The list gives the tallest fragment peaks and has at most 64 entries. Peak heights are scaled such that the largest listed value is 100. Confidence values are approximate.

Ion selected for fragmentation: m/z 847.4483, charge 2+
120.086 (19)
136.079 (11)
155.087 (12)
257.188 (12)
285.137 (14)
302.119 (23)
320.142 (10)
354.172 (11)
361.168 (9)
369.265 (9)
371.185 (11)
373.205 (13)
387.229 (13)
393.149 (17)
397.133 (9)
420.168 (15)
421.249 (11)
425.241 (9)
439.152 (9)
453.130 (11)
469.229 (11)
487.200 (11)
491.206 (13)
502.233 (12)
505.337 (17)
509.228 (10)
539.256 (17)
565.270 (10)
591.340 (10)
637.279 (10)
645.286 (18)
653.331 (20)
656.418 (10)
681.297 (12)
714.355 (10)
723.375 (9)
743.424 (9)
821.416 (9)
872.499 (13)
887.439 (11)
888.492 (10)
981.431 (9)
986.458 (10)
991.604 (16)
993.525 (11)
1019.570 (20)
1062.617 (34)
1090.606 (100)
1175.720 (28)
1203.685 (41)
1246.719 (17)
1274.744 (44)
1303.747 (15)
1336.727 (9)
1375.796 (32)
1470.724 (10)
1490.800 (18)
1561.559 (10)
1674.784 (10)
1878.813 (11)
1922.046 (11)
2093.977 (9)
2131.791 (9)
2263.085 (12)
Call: LRPGFLSTFALATDQG 0.90
Mods: none | Formula: C77H120N20O23 | Error: -0.9 ppm | Intensity explained: 35% | Source protein: Ragulator complex protein LAMTOR3 (LAMTOR3, Q9UHA4) | Organism: Homo sapiens | Stretches of unproven order: L1-T8, Q15-G16
Assigned peaks:
420.168	y4
491.206	y5
872.499	b8
1019.570	b9
1090.606	b10
1203.685	b11
1274.744	b12
1375.796	b13
1490.800	b14
1062.617	a10
1246.719	a12

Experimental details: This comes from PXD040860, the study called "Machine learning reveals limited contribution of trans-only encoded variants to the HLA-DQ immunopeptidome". The sample originates from Homo sapiens. Conditions of this sample: run type: fraction series; strain: IHW09052; material: HLA-homozygous B lymphoblastoid cells; medium: RPMI with 15% fetal bovine serum and sodium pyruvate; extract: HLA-DQ-bound peptides (SPVL3 antibody affinity eluate); fraction: RP-HPLC fraction 25. The analysis was done without digesting the sample with a protease. Which instrument? TripleTOF 5600.